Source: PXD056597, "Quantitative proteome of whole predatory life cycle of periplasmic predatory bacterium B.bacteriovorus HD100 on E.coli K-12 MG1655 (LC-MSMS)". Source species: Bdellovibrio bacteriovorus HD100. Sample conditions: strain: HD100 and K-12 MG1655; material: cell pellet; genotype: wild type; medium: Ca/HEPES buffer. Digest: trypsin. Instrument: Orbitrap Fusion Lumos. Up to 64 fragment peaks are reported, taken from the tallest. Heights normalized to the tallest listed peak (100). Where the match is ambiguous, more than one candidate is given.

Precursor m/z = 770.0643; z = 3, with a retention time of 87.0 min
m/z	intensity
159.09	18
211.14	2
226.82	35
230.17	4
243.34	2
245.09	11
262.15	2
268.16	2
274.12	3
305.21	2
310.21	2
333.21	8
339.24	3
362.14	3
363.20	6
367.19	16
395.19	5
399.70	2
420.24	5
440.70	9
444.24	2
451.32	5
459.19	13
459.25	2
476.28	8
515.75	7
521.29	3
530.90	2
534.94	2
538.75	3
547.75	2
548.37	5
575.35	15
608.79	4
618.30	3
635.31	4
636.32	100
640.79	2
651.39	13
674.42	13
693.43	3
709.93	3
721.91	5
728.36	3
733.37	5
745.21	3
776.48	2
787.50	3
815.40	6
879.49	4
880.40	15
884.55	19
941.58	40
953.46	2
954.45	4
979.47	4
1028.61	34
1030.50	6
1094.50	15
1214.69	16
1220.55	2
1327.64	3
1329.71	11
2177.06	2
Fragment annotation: 262.15 y_2; 363.20 y_3; 476.28 y_4; 575.35 y_5; 674.42 y_6; 787.50 y_7; 884.55 y_8; 941.58 y_9; 1028.61 y_10; 1214.69 y_11; 1329.71 y_12; 420.24 b_1; 521.29 b_2; 636.32 b_3; 733.37 b_4; 880.40 b_5; 979.47 b_6; 1094.50 b_7; 459.25 y_4-17; 618.30 b_3-18; 1030.50 b_7-64; 211.14 internal PL; 245.09 internal PM[Oxidation]; 268.16 internal GPL; 274.12 internal WS; 310.21 internal PLV; 362.14 internal M[Oxidation]VD; 459.19 internal DPM[Oxidation]V; 159.09 imm. W; 305.21 whole tag
Possible peptides:
* [TMTpro]-DTDPM[Oxidation]VDWSGPLVVLTSR | confident, 99%
Modified residues: a TMTpro tag on the N-terminus and oxidation on M5 | Calculated mass: 2307.1741 Da | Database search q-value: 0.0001 | Source protein: Tail-specific protease (prc, Q6MP94) | Residues: 436-453 | Taxon: Bdellovibrio bacteriovorus | Residues the ladder does not order: S17-R18